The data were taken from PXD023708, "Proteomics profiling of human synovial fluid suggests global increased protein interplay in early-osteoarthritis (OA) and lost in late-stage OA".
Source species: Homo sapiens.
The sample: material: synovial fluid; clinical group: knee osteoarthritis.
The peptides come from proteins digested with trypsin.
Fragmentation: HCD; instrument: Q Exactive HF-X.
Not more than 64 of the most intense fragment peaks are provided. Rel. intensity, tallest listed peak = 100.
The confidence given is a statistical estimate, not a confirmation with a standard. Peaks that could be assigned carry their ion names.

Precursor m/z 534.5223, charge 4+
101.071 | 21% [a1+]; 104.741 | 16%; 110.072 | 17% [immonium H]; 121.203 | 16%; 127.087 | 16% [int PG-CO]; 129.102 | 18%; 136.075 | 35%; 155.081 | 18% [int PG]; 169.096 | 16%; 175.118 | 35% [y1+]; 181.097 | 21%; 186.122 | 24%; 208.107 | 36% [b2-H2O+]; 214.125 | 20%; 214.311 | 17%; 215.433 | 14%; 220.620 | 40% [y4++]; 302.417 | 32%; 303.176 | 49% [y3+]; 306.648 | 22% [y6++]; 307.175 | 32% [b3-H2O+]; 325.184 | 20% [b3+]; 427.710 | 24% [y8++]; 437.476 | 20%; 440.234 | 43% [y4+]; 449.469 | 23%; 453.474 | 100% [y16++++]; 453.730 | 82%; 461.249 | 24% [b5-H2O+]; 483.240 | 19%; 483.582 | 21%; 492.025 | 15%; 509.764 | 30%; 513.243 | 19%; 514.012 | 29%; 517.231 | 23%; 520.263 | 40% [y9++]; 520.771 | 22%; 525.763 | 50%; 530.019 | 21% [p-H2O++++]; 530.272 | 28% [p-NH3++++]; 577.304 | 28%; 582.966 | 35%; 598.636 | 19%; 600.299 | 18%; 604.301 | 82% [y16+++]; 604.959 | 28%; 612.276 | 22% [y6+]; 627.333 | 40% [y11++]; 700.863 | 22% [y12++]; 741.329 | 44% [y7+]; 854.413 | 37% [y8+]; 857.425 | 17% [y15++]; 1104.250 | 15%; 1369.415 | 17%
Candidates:
  QPVPGQQM(ox)TLK(cam)IEGDHGAR - 85%
Mods: oxidation on M8 and carbamidomethylation on K11 | Monoisotopic mass: 2134.0589 Da | Mass error: +0.5 ppm | Cleavages seen: 11 of 18 | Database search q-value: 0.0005 | From protein: Complement C3 (C3, P01024) | Location: 574-592 | Taxon: Homo sapiens | Measured neutral mass: 2134.060 Da | Order not shown by the fragments: Q1-V3, G5-Q7, T9-L10, G14-D15, G17-A18